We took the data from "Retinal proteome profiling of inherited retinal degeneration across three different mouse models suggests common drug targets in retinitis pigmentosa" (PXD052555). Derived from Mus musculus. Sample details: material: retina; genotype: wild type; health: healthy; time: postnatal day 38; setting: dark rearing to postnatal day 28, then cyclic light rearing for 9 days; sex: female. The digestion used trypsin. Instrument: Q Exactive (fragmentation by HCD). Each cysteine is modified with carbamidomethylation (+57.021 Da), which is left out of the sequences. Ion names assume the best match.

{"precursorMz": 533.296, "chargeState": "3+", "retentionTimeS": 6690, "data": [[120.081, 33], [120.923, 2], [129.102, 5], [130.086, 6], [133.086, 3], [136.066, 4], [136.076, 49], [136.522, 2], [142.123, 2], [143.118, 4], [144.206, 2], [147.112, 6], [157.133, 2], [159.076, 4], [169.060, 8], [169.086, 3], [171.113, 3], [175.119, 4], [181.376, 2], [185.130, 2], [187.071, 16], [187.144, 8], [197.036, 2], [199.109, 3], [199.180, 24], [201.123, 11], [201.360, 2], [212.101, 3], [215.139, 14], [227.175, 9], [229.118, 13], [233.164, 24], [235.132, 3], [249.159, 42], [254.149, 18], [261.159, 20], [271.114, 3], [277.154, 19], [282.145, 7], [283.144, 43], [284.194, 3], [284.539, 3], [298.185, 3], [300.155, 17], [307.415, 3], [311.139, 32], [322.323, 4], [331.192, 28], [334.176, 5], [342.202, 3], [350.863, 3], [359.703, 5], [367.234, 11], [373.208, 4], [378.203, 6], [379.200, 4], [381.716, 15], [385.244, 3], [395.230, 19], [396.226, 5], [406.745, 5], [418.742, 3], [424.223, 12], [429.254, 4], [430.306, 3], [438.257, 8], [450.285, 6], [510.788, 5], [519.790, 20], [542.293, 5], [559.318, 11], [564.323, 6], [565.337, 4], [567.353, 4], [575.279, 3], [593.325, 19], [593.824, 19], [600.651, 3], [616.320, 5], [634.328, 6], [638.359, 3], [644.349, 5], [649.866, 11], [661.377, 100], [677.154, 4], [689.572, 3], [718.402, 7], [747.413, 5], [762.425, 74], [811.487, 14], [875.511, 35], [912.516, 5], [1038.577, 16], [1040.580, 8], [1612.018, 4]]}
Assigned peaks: y1 = 147.11; y3 = 450.29; y4 = 564.32; y5 = 661.38; y5(2+) = 331.19; y6 = 762.43; y6(2+) = 381.72; y7 = 875.51; y7(2+) = 438.26; y8 = 1038.58; y8(2+) = 519.79; y9(2+) = 593.33; y10(2+) = 649.87; b2 = 187.07; b3 = 300.16; y1-H2O = 129.10; y1-NH3 = 130.09; y5-NH3 = 644.35; y6-NH3(2+) = 373.21; y7-H2O(2+) = 429.25; y8-H2O(2+) = 510.79; b2-H2O = 169.06; b3-H2O = 282.15; b4-H2O = 395.23; b5-H2O = 542.29; a2 = 159.08; int. GI-CO = 143.12; int. GI = 171.11; int. IT-CO = 187.14; int. TP = 199.11; int. IL-CO = 199.18; int. PN = 212.10; int. IT = 215.14; int. IL = 227.18; int. LF-CO = 233.16; int. YI-CO = 249.16; int. LF = 261.16; int. YI = 277.15; int. FY-CO = 283.14; int. GIL = 284.19; int. FY = 311.14; int. YIT = 378.20; int. LFY = 424.22; imm. F = 120.08; imm. Y = 136.08; y9(2+) 13C = 593.82
Call: EGILFYITPNFRK (confidence 99%)
Mods: none | Formula: C77H116N18O19 | Monoisotopic mass: 1596.8664 Da | Explained intensity: 78% | Protein match: Sodium- and chloride-dependent GABA transporter 1 (Slc6a1, P31648) | Species: Mus musculus | Measured neutral mass: 1596.866 Da | Order not shown by the fragments: E1-G2, F11-R12